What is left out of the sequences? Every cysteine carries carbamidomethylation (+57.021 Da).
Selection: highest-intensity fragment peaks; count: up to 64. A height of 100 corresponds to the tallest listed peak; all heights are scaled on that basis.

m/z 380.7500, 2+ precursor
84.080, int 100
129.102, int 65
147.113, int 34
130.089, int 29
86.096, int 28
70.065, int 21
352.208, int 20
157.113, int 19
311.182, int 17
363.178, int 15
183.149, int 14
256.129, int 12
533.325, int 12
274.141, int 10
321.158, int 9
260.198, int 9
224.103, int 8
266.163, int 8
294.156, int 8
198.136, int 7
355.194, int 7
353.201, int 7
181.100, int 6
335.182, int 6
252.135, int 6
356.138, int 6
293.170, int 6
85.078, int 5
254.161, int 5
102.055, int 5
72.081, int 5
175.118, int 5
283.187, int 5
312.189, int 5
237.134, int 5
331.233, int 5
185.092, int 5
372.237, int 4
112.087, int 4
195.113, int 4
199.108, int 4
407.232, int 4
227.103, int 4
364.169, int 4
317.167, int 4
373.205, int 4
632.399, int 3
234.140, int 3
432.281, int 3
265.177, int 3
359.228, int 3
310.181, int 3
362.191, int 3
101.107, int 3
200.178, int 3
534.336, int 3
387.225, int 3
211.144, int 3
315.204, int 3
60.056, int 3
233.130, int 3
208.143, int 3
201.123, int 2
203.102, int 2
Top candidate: KVTTAIK, probability 99%
Error: +0.0 ppm; Cleavages seen: 6 of 6; From protein: Small ribosomal subunit protein bS18 (rpsR, P66472); Residues the ladder does not order: none
Explained peaks:
84.080, int 100 [imm K-NH3]
129.102, int 65 [y(1)-H2O]
147.113, int 34 [y(1)]
130.089, int 29 [y(1)-NH3]
86.096, int 28 [imm L/I]
70.065, int 21 [unassigned]
352.208, int 20 [unassigned]
157.113, int 19 [unassigned]
311.182, int 17 [unassigned]
363.178, int 15 [unassigned]
183.149, int 14 [unassigned]
256.129, int 12 [internal-TTA-H2O]
533.325, int 12 [y(5)]
274.141, int 10 [internal-TTA]
321.158, int 9 [unassigned]
260.198, int 9 [y(2)]
224.103, int 8 [unassigned]
266.163, int 8 [unassigned]
294.156, int 8 [unassigned]
198.136, int 7 [unassigned]
355.194, int 7 [unassigned]
353.201, int 7 [unassigned]
181.100, int 6 [unassigned]
335.182, int 6 [unassigned]
252.135, int 6 [unassigned]
356.138, int 6 [unassigned]
293.170, int 6 [unassigned]
85.078, int 5 [unassigned]
254.161, int 5 [unassigned]
102.055, int 5 [unassigned]
72.081, int 5 [imm V]
175.118, int 5 [unassigned]
283.187, int 5 [unassigned]
312.189, int 5 [b(3)-NH3]
237.134, int 5 [unassigned]
331.233, int 5 [y(3)]
185.092, int 5 [unassigned]
372.237, int 4 [prec-NH3(2+)]
112.087, int 4 [unassigned]
195.113, int 4 [unassigned]
199.108, int 4 [unassigned]
407.232, int 4 [unassigned]
227.103, int 4 [unassigned]
364.169, int 4 [unassigned]
317.167, int 4 [unassigned]
373.205, int 4 [unassigned]
632.399, int 3 [y(6)]
234.140, int 3 [unassigned]
432.281, int 3 [y(4)]
265.177, int 3 [unassigned]
359.228, int 3 [unassigned]
310.181, int 3 [unassigned]
362.191, int 3 [unassigned]
101.107, int 3 [a(1)]
200.178, int 3 [a(2)]
534.336, int 3 [unassigned]
387.225, int 3 [internal-TTAI]
211.144, int 3 [b(2)-NH3]
315.204, int 3 [unassigned]
60.056, int 3 [unassigned]
233.130, int 3 [unassigned]
208.143, int 3 [unassigned]
201.123, int 2 [unassigned]
203.102, int 2 [unassigned]

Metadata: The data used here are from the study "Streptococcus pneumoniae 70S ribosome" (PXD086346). In terms of species, the sample is from Streptococcus pneumoniae TIGR4. Recorded for this sample: strain: TIGR4; material: purified 70S ribosome; genotype: wild type; extract: in-gel trypsin digest, three gel slices. The protease here was trypsin. MS used: Q Exactive HF.